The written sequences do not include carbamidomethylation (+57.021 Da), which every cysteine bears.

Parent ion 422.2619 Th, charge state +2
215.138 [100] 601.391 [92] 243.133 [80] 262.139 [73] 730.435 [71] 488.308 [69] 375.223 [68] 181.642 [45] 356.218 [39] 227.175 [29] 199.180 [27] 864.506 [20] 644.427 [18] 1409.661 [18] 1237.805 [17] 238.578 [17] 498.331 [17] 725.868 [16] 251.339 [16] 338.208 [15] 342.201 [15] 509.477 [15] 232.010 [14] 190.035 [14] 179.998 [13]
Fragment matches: 262.139 y2; 375.223 y3; 488.308 y4; 601.391 y5; 730.435 y6; 243.133 b2; 356.218 b3; 338.208 b3-H2O; 215.138 a2; 199.180 int IL-CO; 227.175 int IL; 342.201 int LLD
ID: IEILLDK
Conf.: very high
Runners-up: none
Modifications: none
Theoretical neutral mass: 842.5113 Da
Intensity explained: 74%
Bond coverage: 5 of 6
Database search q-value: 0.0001
Species: Saccharomyces cerevisiae

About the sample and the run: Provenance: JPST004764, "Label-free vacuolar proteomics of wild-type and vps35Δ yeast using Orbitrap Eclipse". The sample was obtained from Saccharomyces cerevisiae. Experimental condition: strain: BY4741; material: isolated vacuoles; genotype: vps35 deletion; time: stationary phase. Digestion was done with trypsin. Acquisition: HCD on Orbitrap Eclipse.